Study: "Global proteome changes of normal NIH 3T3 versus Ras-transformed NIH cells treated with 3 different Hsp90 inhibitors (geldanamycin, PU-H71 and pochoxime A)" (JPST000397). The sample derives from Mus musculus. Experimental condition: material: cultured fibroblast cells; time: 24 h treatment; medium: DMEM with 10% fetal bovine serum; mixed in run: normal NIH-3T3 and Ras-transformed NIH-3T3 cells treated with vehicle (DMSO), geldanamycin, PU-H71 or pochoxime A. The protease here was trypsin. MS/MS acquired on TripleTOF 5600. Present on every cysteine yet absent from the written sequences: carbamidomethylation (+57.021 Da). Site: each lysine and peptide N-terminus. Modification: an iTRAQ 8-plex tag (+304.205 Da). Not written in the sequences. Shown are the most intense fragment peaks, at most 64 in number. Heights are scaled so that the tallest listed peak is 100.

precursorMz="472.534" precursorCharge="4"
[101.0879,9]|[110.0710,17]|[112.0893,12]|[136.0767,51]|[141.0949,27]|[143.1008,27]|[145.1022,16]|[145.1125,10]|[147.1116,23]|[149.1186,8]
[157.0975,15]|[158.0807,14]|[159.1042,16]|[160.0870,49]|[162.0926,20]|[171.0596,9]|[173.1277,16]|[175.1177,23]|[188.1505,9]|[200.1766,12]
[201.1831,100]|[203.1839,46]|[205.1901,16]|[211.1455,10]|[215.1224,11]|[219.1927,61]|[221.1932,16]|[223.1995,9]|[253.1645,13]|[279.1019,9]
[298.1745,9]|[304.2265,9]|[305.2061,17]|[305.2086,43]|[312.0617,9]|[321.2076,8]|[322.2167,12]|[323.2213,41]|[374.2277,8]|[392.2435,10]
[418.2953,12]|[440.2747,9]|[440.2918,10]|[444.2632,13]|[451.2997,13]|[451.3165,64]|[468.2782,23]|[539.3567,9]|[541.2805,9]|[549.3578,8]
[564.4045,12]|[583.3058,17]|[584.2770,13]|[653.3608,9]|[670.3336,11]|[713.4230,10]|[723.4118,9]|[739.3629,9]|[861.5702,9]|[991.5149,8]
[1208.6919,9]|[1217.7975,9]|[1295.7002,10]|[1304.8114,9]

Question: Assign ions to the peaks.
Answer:
451.3165 y1
564.4045 y2
861.5702 y5
1217.7975 y8
1304.8114 y9
468.2782 b1
583.3058 b2
670.3336 b3
739.3629 b4-H2O
653.3608 b9-H2O^2
440.2747 a1
298.1745 internal PLS
136.0767 immonium Y

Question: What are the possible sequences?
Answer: YDSSLRPLSIK
How sure: 99%
Lower-ranked matches: none

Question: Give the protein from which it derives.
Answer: Carbonic anhydrase 13 (Ca13, Q9D6N1), residues 41 to 51.